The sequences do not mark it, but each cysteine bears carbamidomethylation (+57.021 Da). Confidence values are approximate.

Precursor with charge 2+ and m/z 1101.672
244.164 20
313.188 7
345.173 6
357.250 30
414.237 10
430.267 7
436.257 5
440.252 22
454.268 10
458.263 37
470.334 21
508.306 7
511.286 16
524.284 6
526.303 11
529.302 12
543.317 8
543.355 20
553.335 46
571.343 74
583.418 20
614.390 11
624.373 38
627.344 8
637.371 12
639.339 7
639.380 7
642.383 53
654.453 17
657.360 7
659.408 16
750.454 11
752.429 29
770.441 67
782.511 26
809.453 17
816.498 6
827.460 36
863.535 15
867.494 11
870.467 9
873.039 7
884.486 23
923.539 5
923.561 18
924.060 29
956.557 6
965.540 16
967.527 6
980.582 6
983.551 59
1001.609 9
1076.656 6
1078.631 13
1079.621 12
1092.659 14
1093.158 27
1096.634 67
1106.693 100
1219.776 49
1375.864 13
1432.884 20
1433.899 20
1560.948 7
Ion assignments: y2 244.164, y3 357.250, y4 470.334, y5 583.418, y6 654.453, y7 782.511, y10 1106.693, y11 1219.776, y13 1375.864, y14 1432.884, y15 1560.948, y16++ 816.498, y17++ 873.039, y18++ 923.561, y20++ 1001.609, b5 458.263, b6 571.343, b7 642.383, b8 770.441, b9 827.460, b10 884.486, b11 983.551, b12 1096.634, b5-H2O 440.252, b6-H2O 553.335, b7-H2O 624.373, b8-H2O 752.429, b9-H2O 809.453, b11-H2O 965.540, b12-H2O 1078.631, b12-NH3 1079.621, a5 430.267, a7 614.390, precursor-H2O++ 1092.659, precursor-NH3++ 1093.158, IAQ internal 313.188, TIAQ internal 414.237, PNIQA internal 524.284, PNIQAI internal 637.371, y18++ isotope 924.060, y14 isotope 1433.899
Interpretation: LSGVTIAQGGVLPNIQAILLPK
Match probability: 0.99
Molecular formula: C101H176N26O28 | Intensity explained: 84% | Bonds covered: 16 of 21 | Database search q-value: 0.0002 | Precursor neutral mass: 2201.329 Da | Termini: one end was not made by the enzyme | Residues whose order the peaks leave open: L1-S2, G3-V4, P13-I15, P21-K22

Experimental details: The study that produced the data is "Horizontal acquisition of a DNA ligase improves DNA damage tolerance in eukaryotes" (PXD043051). Organism(s): Adineta vaga. Conditions of this sample: material: whole animal soluble protein extract. Peptides were produced with trypsin as the protease. The mass spectrometer was timsTOF Pro.